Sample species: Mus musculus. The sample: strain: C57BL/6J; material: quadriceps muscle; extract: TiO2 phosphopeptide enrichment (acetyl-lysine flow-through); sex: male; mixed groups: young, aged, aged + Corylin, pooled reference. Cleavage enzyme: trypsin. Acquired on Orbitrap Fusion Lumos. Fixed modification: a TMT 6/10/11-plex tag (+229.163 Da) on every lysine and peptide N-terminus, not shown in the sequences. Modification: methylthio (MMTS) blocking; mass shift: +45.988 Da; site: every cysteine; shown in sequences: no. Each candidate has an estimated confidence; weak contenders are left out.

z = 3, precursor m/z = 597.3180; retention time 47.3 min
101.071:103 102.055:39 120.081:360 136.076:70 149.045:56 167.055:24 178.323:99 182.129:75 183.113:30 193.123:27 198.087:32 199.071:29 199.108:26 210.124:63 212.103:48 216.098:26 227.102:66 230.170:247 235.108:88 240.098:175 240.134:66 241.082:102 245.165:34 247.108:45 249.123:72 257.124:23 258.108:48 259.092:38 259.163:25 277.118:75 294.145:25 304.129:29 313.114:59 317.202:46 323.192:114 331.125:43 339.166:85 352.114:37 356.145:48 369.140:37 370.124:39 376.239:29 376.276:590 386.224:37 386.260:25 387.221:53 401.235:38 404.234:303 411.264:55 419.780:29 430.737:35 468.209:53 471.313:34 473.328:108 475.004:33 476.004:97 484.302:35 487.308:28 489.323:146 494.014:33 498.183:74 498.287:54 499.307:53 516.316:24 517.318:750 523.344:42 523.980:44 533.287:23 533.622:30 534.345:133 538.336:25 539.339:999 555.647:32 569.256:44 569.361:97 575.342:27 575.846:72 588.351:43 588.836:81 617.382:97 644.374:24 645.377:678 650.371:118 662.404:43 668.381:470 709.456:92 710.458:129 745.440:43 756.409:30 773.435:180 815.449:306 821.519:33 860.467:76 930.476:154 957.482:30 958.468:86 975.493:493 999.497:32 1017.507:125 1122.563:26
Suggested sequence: SSLQQSDFEYK - high, 99%
Elemental formula: C74[13C]8H126N16[15N]2O26
Calculated mass: 1788.9300 Da
Backbone bonds with an ion: 10 of 10
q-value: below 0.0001
Species: Mus musculus
Precursor neutral mass: 1788.932 Da
Residues whose order the peaks leave open: none
Identified fragments: 376.276 = y1 | 539.339 = y2 | 668.381 = y3 | 815.449 = y4 | 930.476 = y5 | 1017.507 = y6 | 317.202 = b1 | 404.234 = b2 | 517.318 = b3 | 645.377 = b4 | 773.435 = b5 | 860.467 = b6 | 975.493 = b7 | 1122.563 = b8 | 650.371 = y3-H2O | 999.497 = y6-H2O | 386.224 = b2-H2O | 499.307 = b3-H2O | 756.409 = b5-NH3 | 957.482 = b7-H2O | 958.468 = b7-NH3 | 376.239 = a2 | 489.323 = a3 | 617.382 = a4 | 745.440 = a5 | 198.087 = int(QS-H2O) | 216.098 = int(QS) | 249.123 = int(FE-CO) | 257.124 = int(QQ) | 277.118 = int(FE) | 313.114 = int(QSD-H2O) | 331.125 = int(QSD) | 101.071 = Q immonium | 102.055 = E immonium | 120.081 = F immonium | 136.076 = Y immonium | 230.170 = intact tag